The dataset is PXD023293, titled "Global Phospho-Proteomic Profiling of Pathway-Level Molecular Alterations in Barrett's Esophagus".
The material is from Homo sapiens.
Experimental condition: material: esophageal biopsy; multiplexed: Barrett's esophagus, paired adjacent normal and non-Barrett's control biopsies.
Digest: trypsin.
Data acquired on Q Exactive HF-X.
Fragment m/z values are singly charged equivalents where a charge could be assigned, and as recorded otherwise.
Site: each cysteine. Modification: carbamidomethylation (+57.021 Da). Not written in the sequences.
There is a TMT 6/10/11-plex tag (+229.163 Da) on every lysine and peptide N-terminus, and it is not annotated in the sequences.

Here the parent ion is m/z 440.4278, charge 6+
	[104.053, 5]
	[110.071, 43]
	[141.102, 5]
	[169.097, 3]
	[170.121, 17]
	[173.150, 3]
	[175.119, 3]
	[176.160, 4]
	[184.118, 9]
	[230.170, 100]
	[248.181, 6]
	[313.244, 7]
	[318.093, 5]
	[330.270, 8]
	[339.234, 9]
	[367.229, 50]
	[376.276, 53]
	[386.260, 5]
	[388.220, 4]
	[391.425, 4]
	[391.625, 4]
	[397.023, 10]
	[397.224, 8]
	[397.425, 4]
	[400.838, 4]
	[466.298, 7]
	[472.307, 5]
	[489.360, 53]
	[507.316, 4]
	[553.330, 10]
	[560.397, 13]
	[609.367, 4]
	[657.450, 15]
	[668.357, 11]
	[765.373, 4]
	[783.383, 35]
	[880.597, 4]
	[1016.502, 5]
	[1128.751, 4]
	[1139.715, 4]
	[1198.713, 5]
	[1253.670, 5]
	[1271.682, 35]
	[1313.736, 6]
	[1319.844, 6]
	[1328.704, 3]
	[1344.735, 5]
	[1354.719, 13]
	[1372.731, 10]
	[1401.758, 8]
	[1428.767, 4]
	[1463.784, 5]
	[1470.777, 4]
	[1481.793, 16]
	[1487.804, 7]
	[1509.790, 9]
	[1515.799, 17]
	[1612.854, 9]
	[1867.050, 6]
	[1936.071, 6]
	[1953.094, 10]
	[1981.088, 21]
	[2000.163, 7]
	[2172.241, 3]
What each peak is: 230.170 is intact tag; 376.276 is y1; 489.360 is y2; 367.229 is b1; 110.071 is immonium H; 1271.682 is b7; 783.383 is b5; 1981.088 is b11; 1481.793 is a9; 657.450 is y4; 1354.719 is b8-H2O; 560.397 is y3; 668.357 is b4; 1953.094 is a11; 553.330 is b3; 1372.731 is b8; 1509.790 is b9; 339.234 is a1; 184.118 is b1++; 466.298 is b2; 1867.050 is b10; 1344.735 is a8; 318.093 is int. SDD; 104.053 is immonium M; 141.102 is int. PA-CO; 472.307 is int. KN; 1253.670 is b7-H2O; 1128.751 is y6; 765.373 is b5-H2O; 609.367 is int. HKN; 169.097 is int. PA; 2172.241 is y13
Candidate: HVSDDMKTHKNPALK, 0.99
Modifications: only the fixed ones
Share of listed intensity explained: 75%
Bond coverage: 13 of 14
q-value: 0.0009
Protein: Adenylyl cyclase-associated protein 1 (CAP1, Q01518)
Residues: 273-287
Taxon: Homo sapiens
Neutral mass: 2636.523 Da
Order taken from the database: M6-K7